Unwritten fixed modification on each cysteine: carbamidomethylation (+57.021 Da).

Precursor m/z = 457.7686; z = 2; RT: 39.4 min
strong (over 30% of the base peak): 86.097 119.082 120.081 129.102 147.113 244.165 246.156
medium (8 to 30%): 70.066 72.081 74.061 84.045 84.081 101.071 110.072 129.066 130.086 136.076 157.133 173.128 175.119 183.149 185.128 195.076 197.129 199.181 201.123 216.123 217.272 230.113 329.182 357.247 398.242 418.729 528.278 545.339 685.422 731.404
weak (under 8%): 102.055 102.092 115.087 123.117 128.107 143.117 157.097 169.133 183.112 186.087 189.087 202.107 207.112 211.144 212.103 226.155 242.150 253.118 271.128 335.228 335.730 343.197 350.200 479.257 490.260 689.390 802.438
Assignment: TQSLQLPK
Conf.: 95%
Mods: none
Formula: C40H71N11O13
Calculated monoisotopic mass: 913.5233 Da
Mass error: -0.7 ppm
Cleavages seen: 4 of 7
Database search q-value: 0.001
From protein: Threonine synthase-like 2 (Thnsl2, Q80W22)
Location: 347-354
Neutral mass: 913.523 Da
Residues whose order the peaks leave open: T1-Q2, S3-Q5
Annotation:
| m/z | ion |
|---|---|
| 147.113 | y1 +K |
| 244.165 | y2 +P |
| 357.247 | y3 +L |
| 685.422 | y6 +SLQ |
| 230.113 | b2 +TQ |
| 129.102 | y1-H2O |
| 130.086 | y1-NH3 |
| 226.155 | y2-H2O |
| 398.242 | y7-H2O²⁺ |
| 212.103 | b2-H2O |
| 74.061 | a1 |
| 329.182 | int QSL |
| 70.066 | Imm-P |
| 84.045 | Imm-Q-NH3 |
| 84.081 | Imm-K-NH3 |
| 86.097 | Imm-L/I |
| 101.071 | Imm-Q |

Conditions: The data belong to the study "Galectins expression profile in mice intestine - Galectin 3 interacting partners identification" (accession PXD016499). The sample was taken from Mus musculus. Experimental condition: strain: C57BL/6; material: jejunum enterocytes. The proteins were cleaved with trypsin. For these spectra the fragmentation method was HCD.